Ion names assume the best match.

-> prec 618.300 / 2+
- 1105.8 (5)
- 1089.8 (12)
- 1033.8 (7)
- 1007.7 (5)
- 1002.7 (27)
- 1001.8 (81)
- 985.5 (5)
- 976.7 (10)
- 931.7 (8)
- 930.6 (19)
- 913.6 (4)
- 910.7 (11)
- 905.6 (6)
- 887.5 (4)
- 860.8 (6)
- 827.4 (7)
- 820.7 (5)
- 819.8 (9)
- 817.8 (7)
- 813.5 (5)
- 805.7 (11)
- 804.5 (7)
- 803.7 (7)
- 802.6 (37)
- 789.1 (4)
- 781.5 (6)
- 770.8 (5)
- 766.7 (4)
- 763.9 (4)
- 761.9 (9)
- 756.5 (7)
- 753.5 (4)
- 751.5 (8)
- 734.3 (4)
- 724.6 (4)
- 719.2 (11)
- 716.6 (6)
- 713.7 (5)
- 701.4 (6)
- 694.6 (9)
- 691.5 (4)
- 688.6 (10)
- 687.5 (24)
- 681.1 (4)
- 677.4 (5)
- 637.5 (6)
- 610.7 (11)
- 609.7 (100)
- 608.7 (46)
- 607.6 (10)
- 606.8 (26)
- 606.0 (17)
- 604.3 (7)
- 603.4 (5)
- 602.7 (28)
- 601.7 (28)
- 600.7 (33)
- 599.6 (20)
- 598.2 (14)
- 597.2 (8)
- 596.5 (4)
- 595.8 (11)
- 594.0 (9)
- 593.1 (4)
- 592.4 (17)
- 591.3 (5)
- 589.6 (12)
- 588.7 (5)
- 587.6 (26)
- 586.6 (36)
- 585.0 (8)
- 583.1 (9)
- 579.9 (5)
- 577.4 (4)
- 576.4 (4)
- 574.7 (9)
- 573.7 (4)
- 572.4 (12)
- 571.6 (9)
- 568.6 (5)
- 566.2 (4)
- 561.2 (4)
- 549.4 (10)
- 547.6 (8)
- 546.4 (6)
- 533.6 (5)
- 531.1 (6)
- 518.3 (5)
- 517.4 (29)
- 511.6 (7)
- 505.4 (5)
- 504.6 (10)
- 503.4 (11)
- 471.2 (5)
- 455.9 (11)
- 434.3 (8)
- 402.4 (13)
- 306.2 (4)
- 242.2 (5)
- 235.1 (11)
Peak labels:
mz,ion
235.1,b2
306.2,b3
402.4,y4
434.3,b4
517.4,y5
518.3,y5 iso1
549.4,b5
603.4,b6-NH3
609.7,parent-H2O²⁺
687.5,y7
688.6,y7 iso1
701.4,b7-H2O
802.6,y8
803.7,y8 iso1
887.5,b9-H2O
905.6,b9
913.6,y9-NH3
930.6,y9
931.7,y9 iso1
976.7,b10
1001.8,y10
1002.7,y10 iso1
1089.8,b11
Possible identities:
  SM[+15.9949]AQDAVDAAIK (confidence 0.99)
PTMs: oxidation on M2
Formula: C50H86N14O20S
Theoretical neutral mass: 1234.5864 Da
Cleavages seen: 9 of 11
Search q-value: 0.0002
Residues the ladder does not order: S1-M2, A6-V7

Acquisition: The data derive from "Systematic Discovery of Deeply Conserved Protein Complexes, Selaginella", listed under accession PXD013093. Material from Selaginella moellendorffii was analysed. The sample: run type: fraction series; material: green tissue; extract: native protein extract, size exclusion chromatography; fraction: SEC fraction 05. Proteolysis was carried out with trypsin. What were the spectra measured on? Orbitrap Fusion Lumos. Fragment m/z values are accurate only to about 0.5.